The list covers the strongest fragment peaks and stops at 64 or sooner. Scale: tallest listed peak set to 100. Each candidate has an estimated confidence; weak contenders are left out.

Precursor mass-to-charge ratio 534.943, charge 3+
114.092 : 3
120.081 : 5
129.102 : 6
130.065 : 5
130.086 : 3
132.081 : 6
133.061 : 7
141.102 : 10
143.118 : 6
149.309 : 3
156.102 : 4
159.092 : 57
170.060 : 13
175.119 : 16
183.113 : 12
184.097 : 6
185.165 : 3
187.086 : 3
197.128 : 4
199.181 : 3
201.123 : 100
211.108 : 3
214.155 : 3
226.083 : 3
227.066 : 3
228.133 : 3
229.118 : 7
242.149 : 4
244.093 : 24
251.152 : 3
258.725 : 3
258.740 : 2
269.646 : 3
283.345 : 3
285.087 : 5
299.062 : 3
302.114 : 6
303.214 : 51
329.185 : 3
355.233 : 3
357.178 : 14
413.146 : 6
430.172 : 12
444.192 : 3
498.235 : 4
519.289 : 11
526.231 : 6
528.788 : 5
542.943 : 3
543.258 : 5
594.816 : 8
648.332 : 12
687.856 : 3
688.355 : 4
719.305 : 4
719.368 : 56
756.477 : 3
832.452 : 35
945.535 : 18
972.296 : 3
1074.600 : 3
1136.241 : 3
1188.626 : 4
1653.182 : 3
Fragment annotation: 159.092 -> imm. W, 175.119 -> y1, 201.123 -> a2, 211.108 -> b2-H2O, 214.155 -> int QL-CO, 229.118 -> b2, 242.149 -> int QL, 244.093 -> int DQ, 302.114 -> int WD, 303.214 -> y2, 355.233 -> int QLI, 357.178 -> int DQL, 430.172 -> int WDQ, 519.289 -> y4, 528.788 -> y9-NH3^2, 543.258 -> int LWDQ, 594.816 -> y10^2, 648.332 -> y5, 687.856 -> y11^2, 688.355 -> y11^2 13C, 719.368 -> y6, 832.452 -> y7, 945.535 -> y8, 1188.626 -> y10
Potential peptides:
1) DLWDQLIAETDKR - very high, 99%
Modifications: none
Formula: C70H111N19O24
Monoisotopic mass: 1601.8049 Da
Explained intensity: 72%
Backbone bonds with an ion: 9 of 12
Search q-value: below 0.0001
From protein: Spectrin beta chain (sptbn2, A0A8C4DBY1)
Residues: 1609-1621
Taxon: Dicentrarchus labrax

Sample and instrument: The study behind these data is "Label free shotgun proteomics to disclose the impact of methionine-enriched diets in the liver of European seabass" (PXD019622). The origin of the sample is Dicentrarchus labrax. Recorded for this sample: material: liver; time: 85 days of feeding. The digest was prepared with trypsin. MS used: Q Exactive.